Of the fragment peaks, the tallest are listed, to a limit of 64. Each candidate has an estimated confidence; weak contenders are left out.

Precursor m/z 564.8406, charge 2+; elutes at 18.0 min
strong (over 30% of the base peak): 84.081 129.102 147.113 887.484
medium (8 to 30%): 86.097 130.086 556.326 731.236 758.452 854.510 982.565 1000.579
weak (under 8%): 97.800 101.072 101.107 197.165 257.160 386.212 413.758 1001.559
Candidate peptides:
1. KIEK[GG]QLQK 80%
2. KLEK[GG]QLQK 15%
These differ only by I and L, which have the same mass.
Measured neutral mass: 1127.667 Da
What each peak is (best match): {"y1": 147.113, "y5": 758.452, "y6": 887.484, "y7": 1000.579, "b6": 854.510, "b7": 982.565, "y1-H2O": 129.102, "y1-NH3": 130.086, "y2-H2O": 257.160, "a1": 101.107, "p-NH3++": 556.326, "K-NH3 immonium": 84.081, "L/I immonium": 86.097, "Q immonium": 101.072}

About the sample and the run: The sample material stems from Mus musculus. Sample details: material: macrophages; treatment: lipopolysaccharide; extract: K-ε-GG ubiquitin remnant peptide enrichment. Digested with trypsin. Instrument and fragmentation method: Q Exactive, HCD.